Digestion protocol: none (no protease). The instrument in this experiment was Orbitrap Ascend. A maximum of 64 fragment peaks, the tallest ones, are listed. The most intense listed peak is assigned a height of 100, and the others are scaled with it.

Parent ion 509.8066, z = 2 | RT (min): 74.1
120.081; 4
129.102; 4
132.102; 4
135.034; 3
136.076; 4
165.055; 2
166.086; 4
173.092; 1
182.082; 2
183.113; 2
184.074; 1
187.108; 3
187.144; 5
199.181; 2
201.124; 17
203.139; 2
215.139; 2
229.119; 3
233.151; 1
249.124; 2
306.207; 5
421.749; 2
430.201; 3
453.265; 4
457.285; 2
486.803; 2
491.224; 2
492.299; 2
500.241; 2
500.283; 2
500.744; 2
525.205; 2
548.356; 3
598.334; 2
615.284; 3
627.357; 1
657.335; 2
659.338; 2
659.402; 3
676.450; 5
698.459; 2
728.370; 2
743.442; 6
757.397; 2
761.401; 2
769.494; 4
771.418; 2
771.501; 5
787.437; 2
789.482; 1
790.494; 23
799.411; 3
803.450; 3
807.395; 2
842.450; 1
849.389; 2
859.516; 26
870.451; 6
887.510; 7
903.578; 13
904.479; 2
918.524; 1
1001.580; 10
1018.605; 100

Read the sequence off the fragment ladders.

The uncharged mass of the precursor at m/z 509.8066 (2+) is 1017.599 Da.

y ions read from the C-terminal end; the starting point is water plus a proton (19.018):
y1 132.102: +113.084 = L/I
y 548.356: +416.254 = residues not identified by this step
y 676.450: +128.094 = K
y 790.494: +114.044 = N
y 903.578: +113.084 = L/I
From the end of the y ladder to the whole peptide (MH+): 115.03 = D

From the N-terminus, the b series, with one proton (1.007) as its origin:
b2 229.119: +228.112 = maybe D + L/I, or E + V, or M + P; order not shown
b 627.357: +398.238 = residues not identified by this step
b 887.510: +260.153 = maybe F + L/I; order not shown
What remains between the final b ion and the whole peptide (MH+, less water)? 113.09 = L/I

The complement of y 548.356 lies 156.10 from b 627.357: R

Sequence with mass gaps: DLNKR<260.153>L. L = Leu or Ile.

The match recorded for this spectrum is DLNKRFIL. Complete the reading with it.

Gap 260.153 -> FI (260.152)
Its calculated mass is 1017.597 Da, and the precursor gives 1017.599.

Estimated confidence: 99%
Identified fragments: 132.102 = y1+; 548.356 = y4+; 676.450 = y5+; 790.494 = y6+; 903.578 = y7+; 229.119 = b2+; 627.357 = b5+; 887.510 = b7+; 757.397 = b6-NH3+; 201.124 = a2+; 859.516 = a7+; 1018.605 = parent+; 120.081 = F immonium